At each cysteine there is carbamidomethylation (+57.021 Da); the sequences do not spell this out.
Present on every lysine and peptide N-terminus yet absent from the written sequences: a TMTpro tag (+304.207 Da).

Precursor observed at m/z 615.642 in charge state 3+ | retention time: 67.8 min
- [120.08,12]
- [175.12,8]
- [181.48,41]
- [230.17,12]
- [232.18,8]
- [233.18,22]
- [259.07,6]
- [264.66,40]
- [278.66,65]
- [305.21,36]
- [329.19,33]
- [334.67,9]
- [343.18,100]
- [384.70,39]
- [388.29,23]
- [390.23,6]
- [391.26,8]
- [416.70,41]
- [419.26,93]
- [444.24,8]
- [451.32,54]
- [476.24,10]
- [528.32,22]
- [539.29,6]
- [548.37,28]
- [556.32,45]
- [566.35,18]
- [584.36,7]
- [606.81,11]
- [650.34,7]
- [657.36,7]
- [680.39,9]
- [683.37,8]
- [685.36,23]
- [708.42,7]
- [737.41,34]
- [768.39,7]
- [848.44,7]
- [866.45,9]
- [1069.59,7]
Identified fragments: 451.32 [y1 +K], 566.35 [y2 +D], 680.39 [y3 +N], 737.41 [y4 +G], 866.45 [y5 +E], 419.26 [b1 +N], 556.32 [b2 +H], 278.66 [b2++], 685.36 [b3 +E], 343.18 [b3++], 416.70 [b4++ +M(ox)], 848.44 [y5-H2O], 539.29 [b2-NH3], 334.67 [b3-NH3++], 768.39 [b4-CH4SO], 391.26 [a1], 528.32 [a2], 657.36 [a3], 120.08 [imm(F)], 305.21 [intact tag]
Candidate peptides:
- NHEM(ox)FEGNDK, 99%
Mods: oxidation on M4
Chemical formula: C66[13C]14H123N17[15N]4O26S
Intensity explained: 65%
Bonds covered: 9 of 9
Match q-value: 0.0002

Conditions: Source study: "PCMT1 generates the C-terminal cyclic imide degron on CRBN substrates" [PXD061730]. The study's record names Homo sapiens and Mus musculus. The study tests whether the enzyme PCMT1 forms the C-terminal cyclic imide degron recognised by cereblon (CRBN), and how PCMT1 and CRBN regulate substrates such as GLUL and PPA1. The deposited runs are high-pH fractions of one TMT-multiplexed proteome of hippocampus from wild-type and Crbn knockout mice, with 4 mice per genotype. The sample: run type: fraction series; material: hippocampus; tmt channels: wild type and Crbn knockout mice (4 each); fraction: 10. Peptides were generated by digestion with trypsin. Instrument: Orbitrap Eclipse (fragmentation by HCD).